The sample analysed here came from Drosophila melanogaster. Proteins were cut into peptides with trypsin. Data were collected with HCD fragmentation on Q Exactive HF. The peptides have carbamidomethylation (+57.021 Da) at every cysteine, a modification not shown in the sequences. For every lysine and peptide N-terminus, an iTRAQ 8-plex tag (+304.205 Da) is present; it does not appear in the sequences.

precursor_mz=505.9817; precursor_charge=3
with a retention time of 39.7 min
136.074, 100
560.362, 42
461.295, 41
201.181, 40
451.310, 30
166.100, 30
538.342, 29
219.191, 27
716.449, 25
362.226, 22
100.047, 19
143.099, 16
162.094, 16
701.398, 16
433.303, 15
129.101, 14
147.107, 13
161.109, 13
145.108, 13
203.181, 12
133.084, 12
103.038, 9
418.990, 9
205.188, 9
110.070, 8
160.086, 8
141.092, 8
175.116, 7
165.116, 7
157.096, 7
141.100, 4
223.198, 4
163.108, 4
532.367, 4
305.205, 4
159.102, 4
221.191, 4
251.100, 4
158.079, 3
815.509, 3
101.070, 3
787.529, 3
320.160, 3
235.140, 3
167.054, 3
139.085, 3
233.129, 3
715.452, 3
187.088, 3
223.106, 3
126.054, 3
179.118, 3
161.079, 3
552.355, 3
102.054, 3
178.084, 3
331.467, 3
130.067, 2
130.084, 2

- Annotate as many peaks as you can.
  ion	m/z
y1 +K	451.310
y2 +S	538.342
y3 +Y	701.398
b1 +G	362.226
b2 +V	461.295
b3 +V	560.362
b5 +VG	716.449
b6 +V	815.509
a2	433.303
a3	532.367
internal VG-CO	129.101
internal VG	157.096
internal YS-CO	223.106
internal YS	251.100
Y immonium	136.074
tag ion	305.205

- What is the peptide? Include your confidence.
  GVVVGVYSK - high